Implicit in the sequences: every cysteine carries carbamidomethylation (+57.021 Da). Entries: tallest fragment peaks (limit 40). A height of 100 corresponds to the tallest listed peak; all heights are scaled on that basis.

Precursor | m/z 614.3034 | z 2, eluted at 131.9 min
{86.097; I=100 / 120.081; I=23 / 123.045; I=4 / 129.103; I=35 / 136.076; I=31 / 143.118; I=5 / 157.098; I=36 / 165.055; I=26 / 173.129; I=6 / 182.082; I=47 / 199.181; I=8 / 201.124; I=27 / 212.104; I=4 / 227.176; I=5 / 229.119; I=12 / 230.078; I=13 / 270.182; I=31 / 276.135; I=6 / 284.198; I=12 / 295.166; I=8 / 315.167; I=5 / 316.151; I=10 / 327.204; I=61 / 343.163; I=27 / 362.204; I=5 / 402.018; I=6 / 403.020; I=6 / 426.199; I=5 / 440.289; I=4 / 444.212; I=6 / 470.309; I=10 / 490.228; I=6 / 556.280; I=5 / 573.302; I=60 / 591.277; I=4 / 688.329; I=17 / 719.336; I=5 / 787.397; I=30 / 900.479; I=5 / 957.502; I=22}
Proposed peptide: NDLFQTVDLY
Confidence: 99%
Molecular formula: C56H82N12O19 | Theoretical neutral mass: 1226.5819 Da | Matched intensity: 38% | Cleavages seen: 6 of 9 | Peptide ends: one end was not made by the enzyme | Residues the ladder does not order: N1-D2, Q5-T6, V7-D8
Interpreted peaks: 86.097 [immonium L/I] | 120.081 [immonium F] | 136.076 [immonium Y] | 182.082 [y1] | 230.078 [b2] | 295.166 [y2] | 315.167 [a3] | 316.151 [int. TVD] | 343.163 [b3] | 444.212 [int. QTVD] | 490.228 [b4] | 719.336 [b6]

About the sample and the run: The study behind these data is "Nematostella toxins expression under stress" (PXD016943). Sample source (organism): Nematostella vectensis. Recorded for this sample: material: whole polyps (3 females pooled); strain: North Carolina population; treatment: control (20 °C, normal conditions). Proteins were digested with trypsin. Data were collected with HCD fragmentation on Q Exactive.